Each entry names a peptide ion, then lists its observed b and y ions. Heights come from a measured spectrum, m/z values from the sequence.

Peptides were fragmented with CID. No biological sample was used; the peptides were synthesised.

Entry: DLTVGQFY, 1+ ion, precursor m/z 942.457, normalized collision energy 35
• mz[761.383] = 100 (b7)
• mz[613.298] = 32 (y5)
• mz[714.346] = 29 (y6)
• mz[614.314] = 28 (b6)
• mz[514.230] = 16 (y4)
• mz[329.150] = 9 (y2)
• mz[457.208] = 5 (y3)
• mz[429.234] = 4 (b4)
• mz[330.166] = 2 (b3)
• mz[486.256] = 2 (b5)

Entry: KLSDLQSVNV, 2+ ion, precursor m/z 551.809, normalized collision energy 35
• mz[871.488] = 100 (b8)
• mz[493.269] = 49 (b9^2+)
• mz[685.388] = 49 (b6)
• mz[232.129] = 46 (y2)
• mz[418.230] = 22 (y4)
• mz[557.329] = 13 (b5)
• mz[772.420] = 10 (b7)
• mz[985.531] = 9 (b9)
• mz[444.245] = 7 (b4)
• mz[343.198] = 5 (b6^2+)
• mz[436.248] = 4 (b8^2+)
• mz[331.198] = 3 (y3)
• mz[659.372] = 3 (y6)
• mz[861.431] = 3 (y8)
• mz[242.186] = 2 (b2)
• mz[329.218] = 2 (b3)
• mz[774.399] = 2 (y7)

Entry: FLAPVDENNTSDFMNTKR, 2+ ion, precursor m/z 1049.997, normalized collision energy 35
• mz[884.402] = 100 (y15^2+)
• mz[919.921] = 46 (y16^2+)
• mz[796.413] = 28 (y6)
• mz[1456.649] = 16 (y12)
• mz[911.440] = 15 (y7)
• mz[1327.606] = 10 (y11)
• mz[998.472] = 8 (y8)
• mz[1303.580] = 8 (b12)
• mz[728.828] = 7 (y12^2+)
• mz[1099.520] = 7 (y9)
• mz[1571.675] = 7 (y13)
• mz[786.341] = 5 (y13^2+)
• mz[1213.563] = 5 (y10)
• mz[649.345] = 4 (y5)
• mz[1767.797] = 4 (y15)
• mz[518.305] = 3 (y4)
• mz[643.345] = 3 (b6)
• mz[886.430] = 3 (b8)
• mz[976.463] = 3 (y17^2+)
• mz[1000.473] = 3 (b9)
• mz[404.262] = 2 (y3)
• mz[528.318] = 2 (b5)
• mz[772.388] = 2 (b7)
• mz[1924.875] = 2 (b17)
• mz[835.876] = 1 (y14^2+)
• mz[962.941] = 1 (b17^2+)
• mz[1101.521] = 1 (b10)
• mz[1450.649] = 1 (b13)
• mz[1670.744] = 1 (y14)
• mz[1838.834] = 1 (y16)

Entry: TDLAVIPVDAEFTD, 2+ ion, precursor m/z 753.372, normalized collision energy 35
• mz[893.389] = 100 (y8)
• mz[613.356] = 65 (b6)
• mz[1006.473] = 36 (y9)
• mz[500.271] = 23 (b5)
• mz[697.268] = 8 (y6)
• mz[809.477] = 5 (b8)
• mz[401.203] = 3 (b4)
• mz[710.408] = 3 (b7)
• mz[330.166] = 1 (b3)
• mz[796.336] = 1 (y7)
• mz[995.541] = 1 (b10)
• mz[1271.652] = 1 (b12)

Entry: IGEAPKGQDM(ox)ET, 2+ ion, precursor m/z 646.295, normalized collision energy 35
• mz[586.766] = 100 (b11^2+)
• mz[921.398] = 88 (y8)
• mz[561.243] = 77 (y10^2+)
• mz[589.753] = 65 (y11^2+)
• mz[896.447] = 50 (b9)
• mz[371.193] = 32 (b4)
• mz[1043.483] = 25 (b10)
• mz[781.420] = 18 (b8)
• mz[992.435] = 17 (y9)
• mz[522.245] = 15 (b10^2+)
• mz[596.340] = 12 (b6)
• mz[696.250] = 12 (y6)
• mz[300.155] = 10 (b3)
• mz[396.144] = 10 (y3)
• mz[496.721] = 10 (y9^2+)
• mz[249.108] = 7 (y2)
• mz[511.170] = 7 (y4)
• mz[461.203] = 5 (y8^2+)
• mz[327.184] = 3 (b7^2+)
• mz[468.245] = 3 (b5)
• mz[639.229] = 3 (y5)
• mz[653.362] = 3 (b7)
• mz[824.345] = 3 (y7)
• mz[1178.499] = 3 (y11)
• mz[1121.478] = 2 (y10)

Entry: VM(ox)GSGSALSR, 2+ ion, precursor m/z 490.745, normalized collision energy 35
• mz[734.379] = 100 (y8)
• mz[441.211] = 27 (y9^2+)
• mz[247.111] = 16 (b2)
• mz[590.326] = 13 (y6)
• mz[677.358] = 7 (y7)
• mz[262.151] = 5 (y2)
• mz[375.235] = 5 (y3)
• mz[446.272] = 5 (y4)
• mz[391.165] = 4 (b4)
• mz[533.304] = 4 (y5)
• mz[304.133] = 3 (b3)
• mz[881.415] = 2 (y9)
• mz[448.186] = 1 (b5)
• mz[719.339] = 1 (b8)

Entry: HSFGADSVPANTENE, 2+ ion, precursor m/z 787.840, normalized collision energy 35
• mz[774.326] = 100 (y7)
• mz[801.353] = 75 (b8)
• mz[714.313] = 5 (b14^2+)
• mz[492.194] = 3 (y4)
• mz[615.252] = 3 (b6)
• mz[969.442] = 3 (b10)
• mz[1083.485] = 3 (b11)
• mz[1313.576] = 3 (b13)
• mz[262.103] = 2 (y2)
• mz[500.225] = 2 (b5)
• mz[702.284] = 2 (b7)
• mz[1075.454] = 1 (y10)
• mz[1184.533] = 1 (b12)

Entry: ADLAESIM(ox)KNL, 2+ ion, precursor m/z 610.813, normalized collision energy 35
• mz[488.244] = 100 (b9^2+)
• mz[500.235] = 100 (b5)
• mz[975.482] = 100 (b9)
• mz[300.155] = 67 (b3)
• mz[371.193] = 67 (b4)
• mz[374.240] = 67 (y3)
• mz[521.275] = 67 (y4)
• mz[721.391] = 67 (y6)
• mz[847.387] = 67 (b8)
• mz[850.434] = 67 (y7)
• mz[1089.525] = 67 (b10)
• mz[517.781] = 33 (y9^2+)
• mz[587.267] = 33 (b6)
• mz[700.351] = 33 (b7)

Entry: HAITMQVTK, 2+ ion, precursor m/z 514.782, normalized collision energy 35
• mz[820.460] = 100 (y7)
• mz[209.103] = 57 (b2)
• mz[707.376] = 43 (y6)
• mz[891.497] = 41 (y8)
• mz[303.668] = 25 (y5^2+)
• mz[882.450] = 21 (b8)
• mz[781.403] = 19 (b7)
• mz[248.160] = 14 (y2)
• mz[322.187] = 13 (b3)
• mz[682.334] = 12 (b6)
• mz[441.729] = 8 (b8^2+)
• mz[606.328] = 7 (y5)
• mz[341.671] = 6 (b6^2+)
• mz[347.229] = 5 (y3)
• mz[475.287] = 4 (y4)
• mz[554.276] = 4 (b5)
• mz[391.205] = 3 (b7^2+)
• mz[423.235] = 3 (b4)
• mz[147.113] = 2 (y1)
• mz[212.121] = 1 (b4^2+)
• mz[410.733] = 1 (y7^2+)

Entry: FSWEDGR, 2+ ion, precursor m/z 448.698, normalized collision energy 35
• mz[662.289] = 100 (y5)
• mz[235.108] = 34 (b2)
• mz[331.648] = 34 (y5^2+)
• mz[476.210] = 27 (y4)
• mz[749.321] = 16 (y6)
• mz[347.167] = 12 (y3)
• mz[421.187] = 9 (b3)
• mz[232.140] = 8 (y2)
• mz[550.230] = 5 (b4)
• mz[665.257] = 4 (b5)
• mz[722.278] = 4 (b6)
• mz[175.119] = 3 (y1)
• mz[375.164] = 3 (y6^2+)

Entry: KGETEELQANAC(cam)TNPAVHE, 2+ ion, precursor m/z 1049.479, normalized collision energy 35
• mz[975.952] = 100 (b18^2+)
• mz[1813.839] = 70 (b17)
• mz[1546.680] = 63 (b14)
• mz[552.278] = 52 (y5)
• mz[1183.516] = 52 (y11)
• mz[985.431] = 45 (y18^2+)
• mz[1112.479] = 44 (y10)
• mz[787.383] = 43 (b7)
• mz[927.399] = 38 (y8)
• mz[986.479] = 38 (b9)
• mz[998.436] = 38 (y9)
• mz[915.442] = 32 (b8)
• mz[1311.575] = 28 (y12)
• mz[1424.659] = 27 (y13)
• mz[1171.559] = 26 (b11)
• mz[1100.522] = 19 (b10)
• mz[857.889] = 16 (b16^2+)
• mz[1714.770] = 16 (b16)
• mz[907.423] = 14 (b17^2+)
• mz[1331.590] = 14 (b12)
• mz[666.321] = 13 (y6)
• mz[1553.701] = 13 (y14)
• mz[674.299] = 12 (b6)
• mz[767.368] = 12 (y7)
• mz[1432.637] = 12 (b13)
• mz[773.844] = 11 (b14^2+)
• mz[545.257] = 9 (b5)
• mz[384.188] = 8 (y3)
• mz[656.291] = 5 (y12^2+)
• mz[822.370] = 4 (b15^2+)
• mz[416.214] = 3 (b4)
• mz[499.722] = 3 (y9^2+)
• mz[592.262] = 3 (y11^2+)
• mz[892.399] = 3 (y16^2+)
• mz[1783.792] = 3 (y16)
• mz[455.225] = 2 (y4)
• mz[716.822] = 2 (b13^2+)
• mz[1643.733] = 2 (b15)
• mz[1682.744] = 2 (y15)
• mz[586.283] = 1 (b11^2+)
• mz[777.354] = 1 (y14^2+)